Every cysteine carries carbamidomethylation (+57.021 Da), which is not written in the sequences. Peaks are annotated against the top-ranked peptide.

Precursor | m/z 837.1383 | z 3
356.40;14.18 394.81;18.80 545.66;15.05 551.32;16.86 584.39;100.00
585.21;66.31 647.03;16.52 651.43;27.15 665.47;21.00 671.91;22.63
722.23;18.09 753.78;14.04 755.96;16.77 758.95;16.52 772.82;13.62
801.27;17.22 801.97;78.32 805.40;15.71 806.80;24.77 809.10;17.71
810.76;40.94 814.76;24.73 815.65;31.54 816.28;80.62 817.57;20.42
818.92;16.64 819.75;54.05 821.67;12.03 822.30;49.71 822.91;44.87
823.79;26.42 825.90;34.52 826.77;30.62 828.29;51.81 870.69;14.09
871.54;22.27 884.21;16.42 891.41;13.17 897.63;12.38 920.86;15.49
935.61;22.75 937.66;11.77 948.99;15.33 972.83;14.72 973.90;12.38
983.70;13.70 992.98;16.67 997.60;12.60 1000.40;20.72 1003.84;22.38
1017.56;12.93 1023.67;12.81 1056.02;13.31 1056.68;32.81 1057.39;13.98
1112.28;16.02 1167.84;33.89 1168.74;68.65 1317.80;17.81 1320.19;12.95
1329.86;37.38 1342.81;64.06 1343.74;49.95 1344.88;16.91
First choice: no peptide assigned

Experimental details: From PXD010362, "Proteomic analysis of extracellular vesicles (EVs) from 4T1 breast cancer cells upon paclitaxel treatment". This sample is of Mus musculus origin. Recorded for this sample: strain: 4T1; material: extracellular vesicles; treatment: vehicle (cremophor); time: 72 h; medium: EV-depleted medium with 5% FBS. The spectra were recorded on LTQ Orbitrap Elite. The fragment scans are low resolution (about ±0.5 m/z).